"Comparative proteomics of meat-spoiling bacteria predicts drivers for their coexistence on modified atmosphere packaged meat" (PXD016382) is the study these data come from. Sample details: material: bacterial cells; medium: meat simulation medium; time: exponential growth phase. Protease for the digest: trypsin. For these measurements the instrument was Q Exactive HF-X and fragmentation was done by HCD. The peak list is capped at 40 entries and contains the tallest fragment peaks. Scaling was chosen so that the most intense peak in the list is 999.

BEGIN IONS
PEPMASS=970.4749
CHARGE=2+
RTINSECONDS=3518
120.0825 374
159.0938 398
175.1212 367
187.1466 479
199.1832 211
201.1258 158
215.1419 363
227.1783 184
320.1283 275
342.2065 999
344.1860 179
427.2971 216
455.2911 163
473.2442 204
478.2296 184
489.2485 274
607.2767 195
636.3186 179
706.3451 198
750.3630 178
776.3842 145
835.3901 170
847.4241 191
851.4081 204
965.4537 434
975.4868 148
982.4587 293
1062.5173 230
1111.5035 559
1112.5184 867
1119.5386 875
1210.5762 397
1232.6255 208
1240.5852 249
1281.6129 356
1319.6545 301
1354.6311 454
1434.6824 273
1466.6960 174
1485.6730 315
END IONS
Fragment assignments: y1 +R at 175.12; y4 +GQE at 489.25; y5 +F at 636.32; y6 +N at 750.36; y7 +T at 851.41; y8 +N at 965.45; y9 +F at 1112.52; y10 +Q at 1240.59; y11 +N at 1354.63; y12 +M at 1485.67; b2 +LL at 227.18; b3 +D at 342.21; b4 +I at 455.29; b12-NH3 at 1434.68; a2 at 199.18; a4 at 427.30; Imm-F at 120.08
Best match: LLDIMNQFNTNFGQER
Probability: 0.90
PTMs: none | Calculated monoisotopic mass: 1938.9258 Da | Error: +4.9 ppm | Intensity explained: 47% | Bond coverage: 12 of 15 | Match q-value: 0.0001 | Source protein: Peptidase T (pepT, A0ABP2B5R6) | Species: Leuconostoc gasicomitatum | Measured neutral mass: 1938.935 Da | Residues the ladder does not order: G13-E15
Probable second peptide in the scan: TLEEGQAVEFEVETSDR (2+), giving b2 at 215.14; b3 at 344.19; y4 at 478.23; y5 at 607.28; y6 at 706.35; y7 at 835.39; y8 at 982.46; y9 at 1111.50; y10 at 1210.58; y11 at 1281.61; y13 at 1466.70